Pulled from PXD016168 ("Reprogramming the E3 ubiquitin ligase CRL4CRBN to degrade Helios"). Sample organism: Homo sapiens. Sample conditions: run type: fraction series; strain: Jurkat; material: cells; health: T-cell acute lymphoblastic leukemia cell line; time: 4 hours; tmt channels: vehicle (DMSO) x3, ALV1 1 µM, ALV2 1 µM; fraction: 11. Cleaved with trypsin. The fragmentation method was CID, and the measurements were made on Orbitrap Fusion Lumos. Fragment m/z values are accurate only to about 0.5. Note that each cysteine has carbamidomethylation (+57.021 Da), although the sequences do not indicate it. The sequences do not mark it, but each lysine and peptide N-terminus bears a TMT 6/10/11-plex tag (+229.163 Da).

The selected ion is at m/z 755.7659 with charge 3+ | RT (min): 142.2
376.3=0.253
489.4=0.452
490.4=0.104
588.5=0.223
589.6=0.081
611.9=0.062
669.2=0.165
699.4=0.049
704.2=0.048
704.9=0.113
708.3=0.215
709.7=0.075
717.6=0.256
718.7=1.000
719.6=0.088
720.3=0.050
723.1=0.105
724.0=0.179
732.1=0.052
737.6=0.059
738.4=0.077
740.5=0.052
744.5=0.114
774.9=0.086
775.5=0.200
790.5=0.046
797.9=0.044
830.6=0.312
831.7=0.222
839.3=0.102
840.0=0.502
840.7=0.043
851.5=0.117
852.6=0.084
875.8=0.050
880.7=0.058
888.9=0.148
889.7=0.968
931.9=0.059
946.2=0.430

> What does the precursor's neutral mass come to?
With 1.00728 as the proton mass, (m/z − 1.00728) × 3 = 2264.276 Da.

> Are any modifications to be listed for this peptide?
Negative.

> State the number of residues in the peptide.
It contains 16 residues.

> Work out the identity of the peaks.
y(1) = 376.3, y(2) = 489.4, y(2) 13C = 490.4, y(3) = 588.5, y(3) 13C = 589.6, b(9)++ = 611.9, b(10)++ = 669.2, y(10)++ = 708.3, y(4) = 717.6, b(11)++ = 718.7, b(5) = 737.6, b(12)++ = 774.9, y(5) = 830.6, b(13)++ = 839.3, b(6) = 851.5, b(14)++ = 888.9

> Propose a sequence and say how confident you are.
HIGSINPNCNVLEVIK
Certainty: 0.99
Close rivals: none close

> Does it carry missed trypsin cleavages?
Missed cleavages: none.